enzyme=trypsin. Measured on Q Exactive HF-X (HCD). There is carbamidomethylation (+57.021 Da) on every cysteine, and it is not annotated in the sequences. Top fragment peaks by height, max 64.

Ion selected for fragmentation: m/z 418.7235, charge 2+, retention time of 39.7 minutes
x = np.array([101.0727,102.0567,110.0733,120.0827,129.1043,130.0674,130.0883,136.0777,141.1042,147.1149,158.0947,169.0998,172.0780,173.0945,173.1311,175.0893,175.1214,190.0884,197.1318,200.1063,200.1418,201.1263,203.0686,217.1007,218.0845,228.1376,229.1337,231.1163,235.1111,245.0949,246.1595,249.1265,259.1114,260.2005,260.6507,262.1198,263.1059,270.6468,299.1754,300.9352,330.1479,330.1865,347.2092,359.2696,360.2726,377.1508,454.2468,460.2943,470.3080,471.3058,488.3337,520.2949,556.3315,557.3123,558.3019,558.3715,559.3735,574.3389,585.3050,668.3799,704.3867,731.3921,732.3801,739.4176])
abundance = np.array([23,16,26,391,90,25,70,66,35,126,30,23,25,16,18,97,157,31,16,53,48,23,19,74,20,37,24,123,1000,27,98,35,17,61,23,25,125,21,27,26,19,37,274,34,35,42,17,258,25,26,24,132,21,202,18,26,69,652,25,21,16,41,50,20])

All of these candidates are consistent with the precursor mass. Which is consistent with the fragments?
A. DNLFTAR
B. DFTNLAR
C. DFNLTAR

C - DFNLTAR. In terms of matched b and y ions, the counts are 3 for A, 4 for B and 7 for C.

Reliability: 99%
Ion assignments:
Imm-F: 120.0827
y1-NH3: 158.0947
internal TA: 173.0945
y1: 175.1214
internal NL-CO: 200.1418
internal NL: 228.1376
y2-NH3: 229.1337
a2: 235.1111
b2-H2O: 245.0949
y2: 246.1595
internal FN: 262.1198
b2: 263.1059
y3: 347.2092
b3: 377.1508
y4: 460.2943
y5-H2O: 556.3315
y5-NH3: 557.3123
y5: 574.3389
y6-NH3: 704.3867